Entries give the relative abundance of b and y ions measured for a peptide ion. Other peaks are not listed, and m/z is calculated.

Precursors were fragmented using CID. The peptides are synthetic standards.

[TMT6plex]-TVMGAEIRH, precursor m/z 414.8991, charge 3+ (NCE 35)
156.077; 16% y1
156.593; 2% y2^2
213.135; 8% y3^2
277.656; 8% y4^2
312.178; 15% y2
313.174; 22% y5^2
331.218; 4% b1
341.685; 24% y6^2
407.205; 6% y7^2
425.262; 40% y3
430.286; 54% b2
544.310; 100% b8^2
554.305; 44% y4
561.327; 25% b3
618.348; 45% b4
625.342; 8% y5
682.363; 27% y6
689.385; 18% b5
818.428; 9% b6

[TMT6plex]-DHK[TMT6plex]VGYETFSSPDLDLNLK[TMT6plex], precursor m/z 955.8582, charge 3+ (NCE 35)
345.197; 19% b1
376.276; 50% y1
420.261; 3% b3^2
469.795; 9% b4^2
472.803; 16% y6^2
482.256; 6% b2
489.360; 12% y2
579.837; 16% b6^2
603.403; 19% y3
644.359; 22% b7^2
694.882; 19% b8^2
716.487; 38% y4
739.409; 16% y11^2
768.417; 31% b9^2
811.933; 19% b10^2
831.514; 34% y5
839.514; 22% b3
854.454; 12% y13^2
855.449; 47% b11^2
903.975; 22% b12^2
935.985; 69% y14^2
938.582; 100% b4
944.598; 72% y6
995.604; 6% b5
1014.030; 6% y16^2
1018.030; 9% b14^2
1059.625; 9% y7
1075.544; 66% b15^2
1132.086; 16% b16^2
1156.677; 69% y8
1158.667; 12% b6
1243.710; 31% y9
1245.650; 34% b18^2
1261.189; 22% y18^2
1330.742; 12% y10
1535.826; 6% b9
1578.858; 6% y12
1622.858; 3% b10
1707.900; 3% y13
1709.890; 3% b11

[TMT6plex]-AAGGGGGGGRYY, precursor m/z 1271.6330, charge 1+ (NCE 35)
372.244; 8% b2
429.266; 7% b3
486.287; 11% b4
501.246; 2% y3
543.309; 16% b5
558.267; 4% y4
600.330; 16% b6
615.289; 4% y5
657.352; 19% b7
672.310; 7% y6
714.373; 20% b8
729.331; 11% y7
771.395; 17% b9
786.353; 10% y8
843.374; 11% y9
900.396; 25% y10
927.496; 100% b10
971.433; 17% y11
1090.559; 63% b11

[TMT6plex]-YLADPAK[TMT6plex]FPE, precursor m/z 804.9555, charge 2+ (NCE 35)
392.182; 1% y3
393.234; 9% b1
506.318; 9% b2
577.355; 7% b3
609.368; 27% b7^2
682.903; 53% b8^2
692.382; 100% b4
731.429; 3% b9^2
749.440; 3% y4
820.477; 1% y5
860.472; 2% b6
917.529; 80% y6
1032.556; 5% y7
1103.593; 6% y8
1216.677; 5% y9
1217.729; 4% b7
1364.798; 1% b8

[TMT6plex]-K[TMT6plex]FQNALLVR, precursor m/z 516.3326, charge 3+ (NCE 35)
175.119; 11% y1
294.218; 5% b1^2
367.752; 6% b2^2
387.271; 3% y3
431.781; 14% b3^2
488.803; 29% b4^2
500.355; 5% y4
524.321; 33% b5^2
571.393; 7% y5
580.863; 63% b6^2
587.428; 2% b1
637.405; 100% b7^2
685.436; 11% y6
686.939; 31% b8^2
813.494; 3% y7
960.562; 5% y8
1160.719; 1% b6

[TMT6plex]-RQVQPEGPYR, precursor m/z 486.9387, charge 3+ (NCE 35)
175.119; 16% y1
193.639; 2% b1^2
257.669; 8% b2^2
307.203; 10% b3^2
338.182; 4% y2
359.680; 18% y6^2
371.232; 63% b4^2
386.271; 20% b1
419.758; 17% b5^2
423.709; 5% y7^2
435.235; 11% y3
473.243; 5% y8^2
492.257; 41% y4
512.790; 69% b7^2
514.330; 3% b2
561.317; 26% b8^2
613.398; 11% b3
621.299; 12% y5
642.849; 100% b9^2
718.352; 80% y6
741.457; 15% b4
846.410; 3% y7
945.479; 1% y8
1024.574; 3% b7
1073.537; 2% y9

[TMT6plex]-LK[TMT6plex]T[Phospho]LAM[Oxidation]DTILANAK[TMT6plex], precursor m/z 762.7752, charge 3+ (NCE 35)
343.254; 6% b1
350.760; 3% b2^2
373.242; 2% y5^2
376.276; 50% y1
429.784; 1% y6^2
441.267; 6% b3^2
447.313; 24% y2
480.308; 4% y7^2
497.809; 6% b4^2
533.327; 18% b5^2
537.821; 2% y8^2
561.356; 63% y3
606.845; 20% b6^2
611.339; 7% y9^2
632.393; 96% y4
646.858; 10% y10^2
664.358; 73% b7^2
700.512; 68% b2
703.400; 25% y11^2
714.882; 60% b8^2
745.477; 100% y5
771.424; 16% b9^2
793.907; 3% y12^2
827.966; 69% b10^2
858.561; 21% y6
863.485; 50% b11^2
881.526; 2% b3
920.506; 24% b12^2
956.025; 15% b13^2
959.609; 37% y7
972.536; 4% y13^2
994.610; 3% b4
1065.647; 17% b5
1074.636; 12% y8
1212.683; 3% b6
1221.671; 6% y9
1292.708; 7% y10
1405.792; 7% y11

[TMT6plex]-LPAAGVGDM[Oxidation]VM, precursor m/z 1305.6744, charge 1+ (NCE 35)
396.162; 2% y3
440.307; 1% b2
511.189; 11% y4
568.211; 12% y5
582.381; 17% b4
639.403; 13% b5
667.279; 1% y6
724.300; 3% y7
738.471; 26% b6
795.338; 11% y8
910.520; 100% b8
963.427; 81% y10
1057.555; 18% b9
1156.623; 42% b10

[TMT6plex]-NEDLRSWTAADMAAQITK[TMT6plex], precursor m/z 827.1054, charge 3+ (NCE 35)
344.213; 2% b1
376.276; 21% y1
472.754; 2% b6^2
473.256; 14% b2
477.323; 21% y2
553.807; 1% y8^2
565.793; 1% b7^2
588.283; 48% b3
589.326; 14% y9^2
590.407; 17% y3
616.317; 3% b8^2
651.836; 2% b9^2
675.368; 3% y11^2
687.354; 6% b10^2
701.367; 11% b4
718.466; 12% y4
744.868; 82% b11^2
768.408; 14% y12^2
789.503; 23% y5
810.388; 16% b12^2
811.924; 21% y13^2
845.906; 15% b13^2
857.468; 2% b5
860.540; 7% y6
881.425; 32% b14^2
889.975; 11% y14^2
944.500; 9% b6
945.454; 42% b15^2
946.517; 100% y15^2
991.581; 27% y7
1001.996; 26% b16^2
1004.030; 5% y16^2
1052.520; 25% b17^2
1068.552; 7% y17^2
1106.608; 6% y8
1130.579; 2% b7
1177.645; 2% y9
1231.627; 1% b8
1248.682; 2% y10
1302.664; 2% b9
1488.728; 2% b11

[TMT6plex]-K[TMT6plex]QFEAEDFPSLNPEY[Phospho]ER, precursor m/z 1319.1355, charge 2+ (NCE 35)
547.191; 8% y3
587.428; 18% b1
666.287; 4% y10^2
676.234; 5% y4
715.487; 13% b2
727.390; 1% b8^2
773.287; 45% y5
788.322; 1% y12^2
819.432; 2% b10^2
862.555; 11% b3
875.974; 1% b11^2
887.329; 25% y6
888.362; 10% y14^2
932.996; 2% b12^2
961.896; 15% y15^2
981.522; 2% b13^2
991.598; 38% b4
1000.414; 18% y7
1025.925; 4% y16^2
1046.044; 3% b14^2
1062.635; 17% b5
1087.446; 72% y8
1167.558; 6% b15^2
1184.498; 56% y9
1191.677; 49% b6
1232.080; 9% b16^2
1306.704; 100% b7
1331.567; 67% y10
1446.594; 13% y11
1453.773; 52% b8
1550.826; 5% b9
1575.636; 2% y12
1637.858; 4% b10
1646.673; 10% y13
1750.942; 15% b11
1775.716; 3% y14
1864.984; 22% b12
1922.784; 5% y15

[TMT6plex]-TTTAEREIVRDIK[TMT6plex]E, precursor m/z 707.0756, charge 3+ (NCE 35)
331.218; 4% b1
432.266; 4% b2
445.251; 9% b6^2
494.803; 2% y6^2
505.318; 15% y2
509.772; 9% b7^2
533.313; 9% b3
551.345; 48% y7^2
566.314; 4% b8^2
604.350; 13% b4
615.866; 13% y8^2
618.402; 78% y3
693.917; 87% y9^2
733.429; 74% y4
751.412; 100% b11^2
758.438; 4% y10^2
793.957; 4% y11^2
807.954; 9% b12^2
844.481; 9% y12^2
889.530; 11% y5
895.004; 17% y13^2
988.599; 4% y6
1018.537; 13% b7
1101.683; 4% y7
1230.689; 7% b9

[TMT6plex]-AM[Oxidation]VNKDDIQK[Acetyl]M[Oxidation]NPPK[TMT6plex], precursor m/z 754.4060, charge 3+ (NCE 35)
285.694; 13% y3^2
342.716; 2% y4^2
376.276; 33% y1
416.233; 4% y5^2
473.328; 27% y2
501.286; 15% y6^2
510.255; 2% b7^2
547.311; 1% b3
565.315; 8% y7^2
566.797; 2% b8^2
570.381; 100% y3
621.858; 5% y8^2
630.826; 6% b9^2
661.354; 4% b4
679.371; 4% y9^2
684.424; 38% y4
715.879; 15% b10^2
736.884; 12% y10^2
789.449; 32% b5
800.932; 2% y11^2
831.460; 21% y5
846.418; 86% b12^2
857.953; 1% y12^2
894.945; 13% b13^2
904.476; 4% b6
943.471; 7% b14^2
1001.565; 7% y6
1019.503; 5% b7
1129.624; 2% y7
1132.587; 10% b8
1242.708; 2% y8
1260.646; 11% b9
1430.751; 3% b10
1691.829; 1% b12

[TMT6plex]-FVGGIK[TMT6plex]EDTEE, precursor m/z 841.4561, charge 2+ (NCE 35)
377.239; 9% b1
378.151; 2% y3
476.307; 6% b2
530.850; 6% b6^2
533.328; 2% b3
590.350; 3% b4
595.371; 11% b7^2
603.806; 4% y9^2
653.340; 100% y10^2
703.434; 12% b5
767.930; 31% b10^2
979.478; 6% y6
1060.692; 1% b6
1092.562; 1% y7
1149.584; 5% y8
1206.605; 12% y9
1305.674; 8% y10

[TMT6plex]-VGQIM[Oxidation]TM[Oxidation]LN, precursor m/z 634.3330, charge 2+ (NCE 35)
246.145; 26% y2
329.239; 13% b1
386.260; 2% b2
393.180; 9% y3
494.228; 33% y4
514.319; 28% b3
627.403; 30% b4
641.263; 7% y5
754.347; 13% y6
774.438; 48% b5
875.486; 22% b6
939.427; 13% y8
1022.521; 100% b7
1135.605; 15% b8